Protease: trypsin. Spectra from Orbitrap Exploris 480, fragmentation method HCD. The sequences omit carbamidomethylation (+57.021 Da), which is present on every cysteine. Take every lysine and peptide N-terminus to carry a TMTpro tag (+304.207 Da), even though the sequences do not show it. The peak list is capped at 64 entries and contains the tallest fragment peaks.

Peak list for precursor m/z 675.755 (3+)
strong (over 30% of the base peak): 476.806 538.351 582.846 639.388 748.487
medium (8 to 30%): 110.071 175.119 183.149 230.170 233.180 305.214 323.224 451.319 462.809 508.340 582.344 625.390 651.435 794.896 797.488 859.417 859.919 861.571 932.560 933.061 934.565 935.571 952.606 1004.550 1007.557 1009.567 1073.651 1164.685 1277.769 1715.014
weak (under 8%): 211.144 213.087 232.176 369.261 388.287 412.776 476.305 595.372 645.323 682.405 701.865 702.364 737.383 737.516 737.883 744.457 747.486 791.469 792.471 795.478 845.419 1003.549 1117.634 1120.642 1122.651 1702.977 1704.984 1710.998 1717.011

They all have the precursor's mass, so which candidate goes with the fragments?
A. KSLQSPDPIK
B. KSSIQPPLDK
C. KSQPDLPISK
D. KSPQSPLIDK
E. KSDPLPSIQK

Answer: C
b and y ions matched to peaks: 5 for A, 5 for B, 16 for C, 4 for D and 4 for E.

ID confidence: 0.99
Ions assigned: b5^2 = 582.846 | y4 = 748.487 | y2 = 538.351 | b6^2 = 639.388 | b3^2 = 476.806 | y1 = 451.319 | y5 = 861.571 | y7 = 1073.651 | b3-NH3 = 935.571 | tag ion = 305.214 | b5 = 1164.685 | y3 = 651.435 | b3 = 952.606 | int. LP-CO = 183.149 | b6 = 1277.769 | int. PD = 213.087 | b2^2 = 412.776 | b1^2 = 369.261 | b1 = 737.516 | b8^2 = 744.457 | int. LP = 211.144